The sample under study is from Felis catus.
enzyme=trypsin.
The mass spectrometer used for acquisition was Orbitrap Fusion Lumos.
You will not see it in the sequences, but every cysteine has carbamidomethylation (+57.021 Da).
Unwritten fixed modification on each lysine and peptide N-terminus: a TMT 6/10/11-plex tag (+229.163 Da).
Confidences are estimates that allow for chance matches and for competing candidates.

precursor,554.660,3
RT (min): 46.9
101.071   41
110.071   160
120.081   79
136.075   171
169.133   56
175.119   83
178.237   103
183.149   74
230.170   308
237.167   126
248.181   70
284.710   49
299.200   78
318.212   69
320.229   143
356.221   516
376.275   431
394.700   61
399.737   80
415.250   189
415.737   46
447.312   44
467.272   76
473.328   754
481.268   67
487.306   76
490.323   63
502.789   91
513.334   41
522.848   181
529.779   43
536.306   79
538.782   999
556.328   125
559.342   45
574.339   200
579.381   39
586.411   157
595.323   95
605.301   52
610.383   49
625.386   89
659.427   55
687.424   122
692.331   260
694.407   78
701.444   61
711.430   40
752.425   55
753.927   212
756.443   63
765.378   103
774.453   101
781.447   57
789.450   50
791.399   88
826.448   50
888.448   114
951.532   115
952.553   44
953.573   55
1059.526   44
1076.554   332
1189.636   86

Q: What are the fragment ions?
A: y1+ +K 376.28 | y2+ +P 473.33 | y2++ 237.17 | y3+ +L 586.41 | y4+ +D 701.44 | y6+ +SY 951.53 | b4+ 711.43 | b4++ 356.22 | b5++ +S 399.74 | b6++ +Y 481.27 | b7+ +D 1076.55 | b7++ 538.78 | b8+ +L 1189.64 | b8++ 595.32 | b3-NH3+ 579.38 | b4-NH3+ 694.41 | b5-NH3+ 781.45 | b7-NH3+ 1059.53 | b7-H2O++ 529.78 | immonium Y 136.08 | tag ion 230.17

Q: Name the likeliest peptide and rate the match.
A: RPIDSYDLPK, probability 99%

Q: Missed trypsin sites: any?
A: Zero.

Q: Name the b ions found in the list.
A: b4, b5, b6, b7 and b8.